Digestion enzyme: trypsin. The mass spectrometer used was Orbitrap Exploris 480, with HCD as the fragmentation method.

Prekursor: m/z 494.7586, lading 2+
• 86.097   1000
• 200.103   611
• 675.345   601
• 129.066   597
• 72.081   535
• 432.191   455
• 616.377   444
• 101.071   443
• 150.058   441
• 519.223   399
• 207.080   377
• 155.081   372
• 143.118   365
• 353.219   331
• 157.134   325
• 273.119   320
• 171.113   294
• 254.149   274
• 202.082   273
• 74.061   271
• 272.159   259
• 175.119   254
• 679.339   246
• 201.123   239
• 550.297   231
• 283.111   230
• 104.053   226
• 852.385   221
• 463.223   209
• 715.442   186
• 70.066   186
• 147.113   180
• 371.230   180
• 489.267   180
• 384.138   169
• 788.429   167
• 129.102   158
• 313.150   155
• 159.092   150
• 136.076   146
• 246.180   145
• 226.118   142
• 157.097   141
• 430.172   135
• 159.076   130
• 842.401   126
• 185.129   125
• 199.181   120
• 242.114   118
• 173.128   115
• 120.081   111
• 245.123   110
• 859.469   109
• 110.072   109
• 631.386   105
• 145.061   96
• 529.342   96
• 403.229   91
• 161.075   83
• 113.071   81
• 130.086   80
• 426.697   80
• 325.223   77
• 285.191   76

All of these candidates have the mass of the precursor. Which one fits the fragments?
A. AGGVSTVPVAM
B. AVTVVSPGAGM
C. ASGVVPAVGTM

Option B. In terms of matched b and y ions, the counts are 2 for A, 7 for B and 2 for C.

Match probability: 0.99
Fragment annotation: 72.08 -> V immonium | 432.19 -> y5 | 150.06 -> y1 | 519.22 -> y6 | 207.08 -> y2 | 143.12 -> a2 | 353.22 -> b4-H2O | 171.11 -> b2 | 254.15 -> b3-H2O | 74.06 -> T immonium | 272.16 -> b3 | 104.05 -> M immonium | 70.07 -> P immonium | 371.23 -> b4 | 313.15 -> internal-SPGA | 226.12 -> internal-PGA | 242.11 -> internal-SPG
Apparently also in the isolation window: SGGAVSAILGR [z=2] - 145.06 -> b2 | 175.12 -> y1 | 202.08 -> b3 | 273.12 -> b4 | 529.34 -> y5 | 616.38 -> y6 | 715.44 -> y7